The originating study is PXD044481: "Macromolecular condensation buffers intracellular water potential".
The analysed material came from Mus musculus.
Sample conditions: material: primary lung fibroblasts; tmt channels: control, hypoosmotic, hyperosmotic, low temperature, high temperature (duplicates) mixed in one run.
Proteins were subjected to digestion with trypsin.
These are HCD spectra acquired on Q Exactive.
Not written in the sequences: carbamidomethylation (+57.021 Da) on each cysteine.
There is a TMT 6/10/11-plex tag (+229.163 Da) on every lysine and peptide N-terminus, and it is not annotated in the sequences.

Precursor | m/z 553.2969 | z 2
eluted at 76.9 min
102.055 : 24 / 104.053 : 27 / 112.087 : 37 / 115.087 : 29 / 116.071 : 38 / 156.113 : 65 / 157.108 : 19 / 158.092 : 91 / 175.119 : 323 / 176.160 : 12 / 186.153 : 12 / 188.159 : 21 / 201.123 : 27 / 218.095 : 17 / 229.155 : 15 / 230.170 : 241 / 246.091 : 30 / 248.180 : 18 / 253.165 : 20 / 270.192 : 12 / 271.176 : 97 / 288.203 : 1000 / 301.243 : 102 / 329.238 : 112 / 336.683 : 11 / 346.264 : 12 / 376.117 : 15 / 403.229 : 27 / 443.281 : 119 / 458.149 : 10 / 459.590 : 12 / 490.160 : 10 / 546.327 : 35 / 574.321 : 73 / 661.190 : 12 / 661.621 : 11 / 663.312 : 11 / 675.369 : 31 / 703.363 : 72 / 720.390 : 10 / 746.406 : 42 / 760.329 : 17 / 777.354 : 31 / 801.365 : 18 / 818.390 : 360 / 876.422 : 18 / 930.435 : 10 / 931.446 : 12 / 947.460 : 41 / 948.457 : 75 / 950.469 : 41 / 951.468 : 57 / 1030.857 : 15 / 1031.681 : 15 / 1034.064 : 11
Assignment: VNMEDLR (secure, 99%)
Molecular formula: C43[13C]4H81N12[15N]O15S
Calculated monoisotopic mass: 1104.5800 Da
Explained intensity: 81%
Backbone bonds with an ion: 6 of 6
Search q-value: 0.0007
Observed mass: 1104.579 Da
Annotated peaks:
175.12: y1
288.20: y2
403.23: y3
663.31: y5
777.35: y6
329.24: b1
443.28: b2
574.32: b3
703.36: b4
818.39: b5
157.11: y1-H2O
158.09: y1-NH3
270.19: y2-H2O
271.18: y2-NH3
760.33: y6-NH3
801.37: b5-NH3
301.24: a1
546.33: a3
675.37: a4
218.10: int. NM-CO
246.09: int. NM
376.12: int. MED
490.16: int. NMED
102.06: Imm-E
104.05: Imm-M
112.09: Imm-R-NH3
230.17: cleaved tag